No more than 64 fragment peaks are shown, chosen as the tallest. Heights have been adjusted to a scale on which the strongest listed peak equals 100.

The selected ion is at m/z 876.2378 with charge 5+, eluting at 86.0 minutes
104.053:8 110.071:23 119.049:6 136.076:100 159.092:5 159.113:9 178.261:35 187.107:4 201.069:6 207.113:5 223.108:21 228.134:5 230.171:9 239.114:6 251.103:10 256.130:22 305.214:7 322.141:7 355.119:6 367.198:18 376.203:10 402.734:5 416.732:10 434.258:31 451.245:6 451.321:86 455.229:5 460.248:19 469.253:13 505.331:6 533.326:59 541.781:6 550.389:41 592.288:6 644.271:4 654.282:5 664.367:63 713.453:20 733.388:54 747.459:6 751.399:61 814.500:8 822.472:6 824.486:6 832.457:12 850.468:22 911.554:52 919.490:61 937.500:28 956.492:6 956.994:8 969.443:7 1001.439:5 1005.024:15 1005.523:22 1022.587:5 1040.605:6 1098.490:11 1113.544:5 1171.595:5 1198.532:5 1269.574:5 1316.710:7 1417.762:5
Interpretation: [TMTpro]-EVMSVSYASTNLEWLHGC[Carbamidomethyl]PPPYHTFEEPTYVK[TMTpro]
Match probability: 0.99
Next best: none close
Modifications: a TMTpro tag on the N-terminus, carbamidomethylation on C18 and a TMTpro tag on K32
Chemical formula: C188[13C]14H296N42[15N]4O58S2
Error: +2.4 ppm
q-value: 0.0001
Precursor neutral mass: 4376.153 Da
Order not shown by the fragments: Y7-A8, S9-H16, G17-C18, P20-H23, F25-E26
Marked peaks:
m/z 104.053: imm M
m/z 110.071: imm H
m/z 136.076: imm Y
m/z 159.092: imm W
m/z 159.113: int. SV-CO
m/z 187.107: int. SV
m/z 223.108: int. SY-CO
m/z 228.134: int. NL
m/z 239.114: int. HT
m/z 251.103: int. SY
m/z 305.214: intact tag
m/z 322.141: int. SYA
m/z 355.119: int. HGC[Carbamidomethyl]
m/z 434.258: b1
m/z 451.321: y1
m/z 455.229: int. PPPY
m/z 505.331: a2
m/z 533.326: b2
m/z 550.389: y2
m/z 592.288: int. PPPYH
m/z 664.367: b3
m/z 713.453: y3
m/z 733.388: b4-H2O
m/z 751.399: b4
m/z 814.500: y4
m/z 822.472: a5
m/z 832.457: b5-H2O
m/z 850.468: b5
m/z 911.554: y5
m/z 919.490: b6-H2O
m/z 937.500: b6
m/z 956.492: y13^2
m/z 956.994: y13^2 isotope
m/z 1005.024: y14^2
m/z 1005.523: y14^2 isotope
m/z 1022.587: y6-H2O
m/z 1040.605: y6
m/z 1113.544: y16^2
m/z 1171.595: b8
m/z 1316.710: y8
m/z 1417.762: y9

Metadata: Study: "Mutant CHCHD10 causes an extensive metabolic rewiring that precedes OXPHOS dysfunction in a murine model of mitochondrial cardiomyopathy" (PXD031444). Biological source: Mus musculus. Recorded for this sample: material: heart. The proteins underwent trypsin digestion. Instrument: Orbitrap Fusion Lumos, HCD.